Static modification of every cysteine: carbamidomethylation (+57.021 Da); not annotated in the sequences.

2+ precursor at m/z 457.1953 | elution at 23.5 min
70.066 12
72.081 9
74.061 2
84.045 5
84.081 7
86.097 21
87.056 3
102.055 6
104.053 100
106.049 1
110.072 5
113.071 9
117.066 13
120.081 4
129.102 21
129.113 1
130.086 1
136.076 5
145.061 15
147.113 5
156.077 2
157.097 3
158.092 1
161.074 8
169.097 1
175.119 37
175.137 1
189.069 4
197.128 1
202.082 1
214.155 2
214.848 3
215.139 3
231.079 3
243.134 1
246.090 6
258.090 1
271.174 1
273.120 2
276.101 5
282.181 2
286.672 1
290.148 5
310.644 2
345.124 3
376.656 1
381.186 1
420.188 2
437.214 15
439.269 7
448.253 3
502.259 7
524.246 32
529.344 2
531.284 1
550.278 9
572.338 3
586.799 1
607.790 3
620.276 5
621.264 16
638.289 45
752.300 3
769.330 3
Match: SGMNSFDR (prob. 0.99)
Mods: none | Elemental formula: C36H56N12O14S | Calculated monoisotopic mass: 912.3760 Da | Precursor error: +0.1 ppm | Intensity explained: 65% | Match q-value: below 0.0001 | Species: Nasonia vitripennis | Measured neutral mass: 912.376 Da | Stretches of unproven order: S1-G2
Ion assignments:
70.066 12 ?
72.081 9 ?
74.061 2 ?
84.045 5 ?
84.081 7 ?
86.097 21 ?
87.056 3 immonium N
102.055 6 ?
104.053 100 immonium M
106.049 1 ?
110.072 5 ?
113.071 9 ?
117.066 13 a2
120.081 4 immonium F
129.102 21 ?
129.113 1 immonium R
130.086 1 ?
136.076 5 ?
145.061 15 b2
147.113 5 ?
156.077 2 ?
157.097 3 ?
158.092 1 y1-NH3
161.074 8 GM-CO internal
169.097 1 ?
175.119 37 y1
175.137 1 ?
189.069 4 GM internal
197.128 1 ?
202.082 1 NS internal
214.155 2 ?
214.848 3 ?
215.139 3 ?
231.079 3 ?
243.134 1 ?
246.090 6 MN internal
258.090 1 b3-H2O
271.174 1 ?
273.120 2 y2-NH3
276.101 5 b3
282.181 2 ?
286.672 1 ?
290.148 5 y2
310.644 2 y5-H2O++
345.124 3 ?
376.656 1 y6-NH3++
381.186 1 ?
420.188 2 y3-NH3
437.214 15 y3
439.269 7 ?
448.253 3 ?
502.259 7 ?
524.246 32 y4
529.344 2 ?
531.284 1 ?
550.278 9 ?
572.338 3 ?
586.799 1 ?
607.790 3 ?
620.276 5 y5-H2O
621.264 16 y5-NH3
638.289 45 y5
752.300 3 y6-NH3
769.330 3 y6

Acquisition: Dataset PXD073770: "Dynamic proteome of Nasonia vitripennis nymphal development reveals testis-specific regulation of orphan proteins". The material is from Nasonia vitripennis. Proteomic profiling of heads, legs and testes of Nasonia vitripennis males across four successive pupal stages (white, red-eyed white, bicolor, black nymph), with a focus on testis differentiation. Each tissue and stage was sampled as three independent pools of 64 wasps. Proteins were subjected to digestion with trypsin. The experiment used Q Exactive HF as its mass spectrometer.